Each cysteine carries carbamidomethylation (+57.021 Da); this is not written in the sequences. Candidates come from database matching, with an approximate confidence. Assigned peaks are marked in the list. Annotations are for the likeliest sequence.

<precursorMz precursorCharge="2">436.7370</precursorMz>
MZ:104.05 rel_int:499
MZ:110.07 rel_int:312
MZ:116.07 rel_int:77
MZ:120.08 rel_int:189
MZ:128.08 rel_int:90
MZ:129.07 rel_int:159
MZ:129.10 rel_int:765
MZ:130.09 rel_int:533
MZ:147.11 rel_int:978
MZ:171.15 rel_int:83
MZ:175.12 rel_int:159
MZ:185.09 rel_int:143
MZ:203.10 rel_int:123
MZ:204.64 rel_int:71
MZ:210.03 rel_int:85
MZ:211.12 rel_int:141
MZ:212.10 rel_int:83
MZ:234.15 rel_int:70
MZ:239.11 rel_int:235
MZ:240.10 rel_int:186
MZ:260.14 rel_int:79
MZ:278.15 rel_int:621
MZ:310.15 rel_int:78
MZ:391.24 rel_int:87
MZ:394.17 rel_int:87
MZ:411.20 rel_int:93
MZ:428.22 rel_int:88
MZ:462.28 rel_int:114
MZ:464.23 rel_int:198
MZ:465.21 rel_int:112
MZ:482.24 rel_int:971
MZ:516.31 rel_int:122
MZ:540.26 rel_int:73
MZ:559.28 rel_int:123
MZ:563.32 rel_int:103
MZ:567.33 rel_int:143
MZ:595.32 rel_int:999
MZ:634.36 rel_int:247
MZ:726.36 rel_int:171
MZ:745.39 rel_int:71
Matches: not identified
Precursor neutral mass: 871.459 Da

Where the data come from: Taxon: Homo sapiens. The peptides come from proteins digested with trypsin. How were the ions fragmented? By HCD.